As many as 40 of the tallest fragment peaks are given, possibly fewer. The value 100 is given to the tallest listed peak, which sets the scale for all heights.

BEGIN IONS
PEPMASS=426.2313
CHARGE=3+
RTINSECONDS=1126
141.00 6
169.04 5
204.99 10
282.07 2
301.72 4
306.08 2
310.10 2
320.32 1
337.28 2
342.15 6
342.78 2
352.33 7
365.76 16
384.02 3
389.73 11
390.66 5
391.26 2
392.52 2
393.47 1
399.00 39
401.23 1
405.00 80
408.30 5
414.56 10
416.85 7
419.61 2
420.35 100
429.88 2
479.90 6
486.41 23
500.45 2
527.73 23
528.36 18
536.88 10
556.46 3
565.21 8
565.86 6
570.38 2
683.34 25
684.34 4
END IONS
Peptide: M(ox)GTLQGAALRSR, probability 99%
Modified residues: oxidation on M1 | Monoisotopic mass: 1275.6718 Da | Bond coverage: 5 of 11 | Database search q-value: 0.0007 | Observed mass: 1275.672 Da | Order not fixed by the main ion series: L4-Q5, G6-A7, A8-R12
Marked peaks: {"b2": 204.99, "y5^2": 301.72, "y7^2": 365.76, "prec-H2O^3": 420.35, "y9^2": 486.41, "y10-H2O^2": 527.73, "y10^2": 536.88, "y11-H2O^2": 556.46, "y11^2": 565.21}

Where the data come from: Spectra were acquired by CID fragmentation; the instrument was Orbitrap Fusion ETD. Fragments were measured at unit resolution, so match them within 0.5 m/z. The sample consists of synthetic peptides.